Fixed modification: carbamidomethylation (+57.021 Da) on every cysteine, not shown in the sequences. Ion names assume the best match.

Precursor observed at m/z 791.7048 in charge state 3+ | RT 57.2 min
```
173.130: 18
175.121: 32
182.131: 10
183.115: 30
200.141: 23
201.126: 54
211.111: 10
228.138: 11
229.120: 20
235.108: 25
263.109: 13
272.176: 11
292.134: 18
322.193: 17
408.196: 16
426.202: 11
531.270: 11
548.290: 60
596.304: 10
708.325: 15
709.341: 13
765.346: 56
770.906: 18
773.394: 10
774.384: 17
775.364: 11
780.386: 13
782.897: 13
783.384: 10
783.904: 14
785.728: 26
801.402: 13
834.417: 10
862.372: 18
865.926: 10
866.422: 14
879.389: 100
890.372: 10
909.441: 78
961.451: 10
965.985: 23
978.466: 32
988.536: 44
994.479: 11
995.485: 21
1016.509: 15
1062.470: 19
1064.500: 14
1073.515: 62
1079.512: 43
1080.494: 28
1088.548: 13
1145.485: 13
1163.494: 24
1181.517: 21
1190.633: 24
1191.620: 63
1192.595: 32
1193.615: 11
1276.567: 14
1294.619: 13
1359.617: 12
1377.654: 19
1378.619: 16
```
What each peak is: 175.12 y1+ | 322.19 y2+ | 548.29 y4+ | 708.33 y5+ | 765.35 y6+ | 879.39 y7+ | 978.47 y8+ | 1079.51 y9+ | 1192.60 y10+ | 780.39 y13++ | 229.12 b2+ | 1181.52 b9+ | 531.27 y4-NH3+ | 862.37 y7-NH3+ | 1062.47 y9-NH3+ | 211.11 b2-H2O+ | 1163.49 b9-H2O+ | 1378.62 b11-NH3+ | 201.13 a2+
Candidates:
  EVYQYMHETITVNGCPEFR (firm)
Formula: C104H153N27O33S2
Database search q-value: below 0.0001
Protein match: Protein lin-7 homolog A (LIN7A, O14910)
Protein's organism: Homo sapiens
Order not shown by the fragments: E1-V2, Y3-M6, H7-T9, P16-E17

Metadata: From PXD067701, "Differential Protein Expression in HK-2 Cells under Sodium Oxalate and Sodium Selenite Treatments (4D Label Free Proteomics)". The material is from Homo sapiens. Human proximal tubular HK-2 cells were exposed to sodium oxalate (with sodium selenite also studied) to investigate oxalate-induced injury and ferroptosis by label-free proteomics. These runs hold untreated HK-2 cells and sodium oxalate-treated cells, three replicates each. Sample details: strain: HK-2; material: cells. The digesting enzyme was trypsin. Recorded with HCD fragmentation (instrument: Q Exactive).